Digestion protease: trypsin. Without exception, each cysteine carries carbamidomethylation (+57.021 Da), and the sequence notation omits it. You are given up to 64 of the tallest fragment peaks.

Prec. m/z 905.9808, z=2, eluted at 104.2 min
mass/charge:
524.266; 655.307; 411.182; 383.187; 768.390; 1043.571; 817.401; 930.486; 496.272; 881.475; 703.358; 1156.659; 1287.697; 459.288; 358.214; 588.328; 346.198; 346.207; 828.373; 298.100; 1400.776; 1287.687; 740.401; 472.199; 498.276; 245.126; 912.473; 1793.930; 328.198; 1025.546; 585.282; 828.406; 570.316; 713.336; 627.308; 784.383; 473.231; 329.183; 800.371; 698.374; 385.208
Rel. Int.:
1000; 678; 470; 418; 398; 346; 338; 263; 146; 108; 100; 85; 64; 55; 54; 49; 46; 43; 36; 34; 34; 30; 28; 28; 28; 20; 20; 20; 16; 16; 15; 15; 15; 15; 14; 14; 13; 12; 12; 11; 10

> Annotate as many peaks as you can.
346.207 -> y_3 +QAK | 459.288 -> y_4 +L | 588.328 -> y_5 +E | 703.358 -> y_6 +D | 817.401 -> y_7 +N | 930.486 -> y_8 +I | 1043.571 -> y_9 +L | 1156.659 -> y_10 +I | 1287.697 -> y_11 +M | 1400.776 -> y_12 +I | 298.100 -> b_3 +[-17.0265]-QAD | 411.182 -> b_4 +I | 524.266 -> b_5 +I | 655.307 -> b_6 +M | 768.390 -> b_7 +I | 881.475 -> b_8 +L | 328.198 -> y_3-H2O | 329.183 -> y_3-NH3 | 570.316 -> y_5-H2O | 800.371 -> y_7-NH3 | 912.473 -> y_8-H2O | 1025.546 -> y_9-H2O | 496.272 -> a_5 | 740.401 -> a_7 | 358.214 -> internal-IIM | 472.199 -> internal-INDE

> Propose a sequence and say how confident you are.
[-17.0265]-QADIIMILINDELQAK (near certain, 99%)

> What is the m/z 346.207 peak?
m/z 346.207 is due to y_3, that is, the last 3 residues (QAK), charge 1+.